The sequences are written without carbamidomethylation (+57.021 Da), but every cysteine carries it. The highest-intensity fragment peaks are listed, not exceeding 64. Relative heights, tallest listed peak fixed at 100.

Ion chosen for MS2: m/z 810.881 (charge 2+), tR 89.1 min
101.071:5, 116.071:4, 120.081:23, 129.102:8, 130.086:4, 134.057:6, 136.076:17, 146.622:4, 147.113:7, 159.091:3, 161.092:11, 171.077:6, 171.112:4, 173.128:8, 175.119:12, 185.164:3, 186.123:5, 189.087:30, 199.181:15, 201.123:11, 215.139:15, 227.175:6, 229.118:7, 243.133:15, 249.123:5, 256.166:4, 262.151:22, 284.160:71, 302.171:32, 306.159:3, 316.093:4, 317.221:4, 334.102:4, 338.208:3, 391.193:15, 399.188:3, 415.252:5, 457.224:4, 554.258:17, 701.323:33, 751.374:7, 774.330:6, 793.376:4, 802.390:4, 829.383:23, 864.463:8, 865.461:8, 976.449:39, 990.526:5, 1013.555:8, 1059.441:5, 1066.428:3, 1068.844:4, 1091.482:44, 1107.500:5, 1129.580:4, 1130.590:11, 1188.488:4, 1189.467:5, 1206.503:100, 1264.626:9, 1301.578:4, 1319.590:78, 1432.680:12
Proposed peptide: TSILDDFQFYESR [99%]
Modified residues: none; Elemental formula: C73H105N17O25; Backbone bonds with an ion: 11 of 12; Neutral mass: 1619.747 Da
Labelled peaks: 175.119 = y1, 262.151 = y2, 391.193 = y3, 554.258 = y4, 701.323 = y5, 829.383 = y6, 976.449 = y7, 1091.482 = y8, 1206.503 = y9, 1319.590 = y10, 1432.680 = y11, 189.087 = b2, 302.171 = b3, 415.252 = b4, 1188.488 = y9-H2O, 1189.467 = y9-NH3, 1301.578 = y10-H2O, 171.077 = b2-H2O, 284.160 = b3-H2O, 161.092 = a2, 173.128 = int. SI-CO, 199.181 = int. IL-CO, 201.123 = int. SI, 227.175 = int. IL, 229.118 = int. LD, 101.071 = Imm-Q, 120.081 = Imm-F, 136.076 = Imm-Y

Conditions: Source species: Marchantia polymorpha. Sample conditions: run type: fraction series; material: thallus with rhizoids; pooled conditions: Tak-1, Tak-2, Mpfer-1, Mpmri-1; extract: strong cation exchange fractionation; fraction: SCX fraction 7. Digested with trypsin. Fragmentation by HCD; spectra measured on Q Exactive Plus.